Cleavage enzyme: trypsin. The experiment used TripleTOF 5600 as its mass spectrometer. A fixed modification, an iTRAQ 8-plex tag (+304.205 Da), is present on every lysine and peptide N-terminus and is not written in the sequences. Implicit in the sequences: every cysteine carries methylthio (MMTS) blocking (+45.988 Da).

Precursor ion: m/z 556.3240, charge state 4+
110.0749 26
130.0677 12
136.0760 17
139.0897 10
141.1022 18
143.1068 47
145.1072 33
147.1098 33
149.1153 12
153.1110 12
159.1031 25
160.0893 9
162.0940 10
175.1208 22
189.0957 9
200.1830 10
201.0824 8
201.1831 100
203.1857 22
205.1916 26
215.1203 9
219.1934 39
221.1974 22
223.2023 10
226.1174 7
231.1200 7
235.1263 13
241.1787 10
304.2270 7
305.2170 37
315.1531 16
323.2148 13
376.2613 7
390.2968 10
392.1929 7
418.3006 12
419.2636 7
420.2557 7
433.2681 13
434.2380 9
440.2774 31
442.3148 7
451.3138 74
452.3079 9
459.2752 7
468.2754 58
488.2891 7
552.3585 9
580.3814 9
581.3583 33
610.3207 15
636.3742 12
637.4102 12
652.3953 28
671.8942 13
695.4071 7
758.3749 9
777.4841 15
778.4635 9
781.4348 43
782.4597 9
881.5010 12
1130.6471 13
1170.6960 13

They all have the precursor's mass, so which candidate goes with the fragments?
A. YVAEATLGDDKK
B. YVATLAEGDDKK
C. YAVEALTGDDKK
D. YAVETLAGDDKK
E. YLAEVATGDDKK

It's E: YLAEVATGDDKK.

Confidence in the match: 99%
Assignments: 451.3138 y1; 442.3148 y2^2; 1170.6960 y5; 636.3742 y6^2; 671.8942 y7^2; 468.2754 b1; 581.3583 b2; 652.3953 b3; 781.4348 b4; 440.2774 a1; 136.0760 imm. Y